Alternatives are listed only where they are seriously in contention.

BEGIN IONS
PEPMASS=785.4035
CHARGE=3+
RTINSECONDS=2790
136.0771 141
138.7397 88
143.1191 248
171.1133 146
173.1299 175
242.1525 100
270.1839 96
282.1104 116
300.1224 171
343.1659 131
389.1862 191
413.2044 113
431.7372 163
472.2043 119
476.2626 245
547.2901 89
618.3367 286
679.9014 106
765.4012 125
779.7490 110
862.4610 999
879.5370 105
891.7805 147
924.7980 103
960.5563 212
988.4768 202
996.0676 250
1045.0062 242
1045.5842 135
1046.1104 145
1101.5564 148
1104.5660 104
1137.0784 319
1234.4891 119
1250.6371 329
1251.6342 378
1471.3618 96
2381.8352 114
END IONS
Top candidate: DTTIAFVENLPGYAPFAAPGFR (probable)
Modifications: none; Calculated monoisotopic mass: 2353.1743 Da; Error: +6.1 ppm; Intensity explained: 47%; Cleavages seen: 6 of 21; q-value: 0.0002; Source protein: Aminotransferase (C3Y92_05375, A0A4P6HHU7); Protein positions: 278-299; Neutral mass: 2353.189 Da; Residues the ladder does not order: D1-L10, P11-A14, P19-R22
Ions assigned: 476.2626 -> y4+, 547.2901 -> y5+, 618.3367 -> y6+, 765.4012 -> y7+, 862.4610 -> y8+, 431.7372 -> y8++, 1250.6371 -> y12+, 1104.5660 -> b10+, 300.1224 -> b3-H2O+, 413.2044 -> b4-H2O+, 389.1862 -> int PGYA, 136.0771 -> imm(Y), 1251.6342 -> y12+ isotope

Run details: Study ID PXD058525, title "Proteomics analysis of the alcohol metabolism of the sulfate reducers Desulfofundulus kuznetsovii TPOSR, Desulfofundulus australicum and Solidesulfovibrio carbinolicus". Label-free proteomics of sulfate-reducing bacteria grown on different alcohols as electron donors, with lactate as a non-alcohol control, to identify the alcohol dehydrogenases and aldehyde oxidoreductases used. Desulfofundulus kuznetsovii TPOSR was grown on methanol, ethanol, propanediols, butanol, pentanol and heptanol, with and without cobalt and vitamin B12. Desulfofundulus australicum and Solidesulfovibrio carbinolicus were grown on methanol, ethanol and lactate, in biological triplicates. Sample details: material: cells; genotype: wild type; treatment: electron donor: ethanol; dose: 20 mM; medium: sulfate basal medium with cobalt and vitamin B12; time: mid-exponential phase. The peptides result from digestion with trypsin. Measured on Orbitrap Exploris 480 (HCD).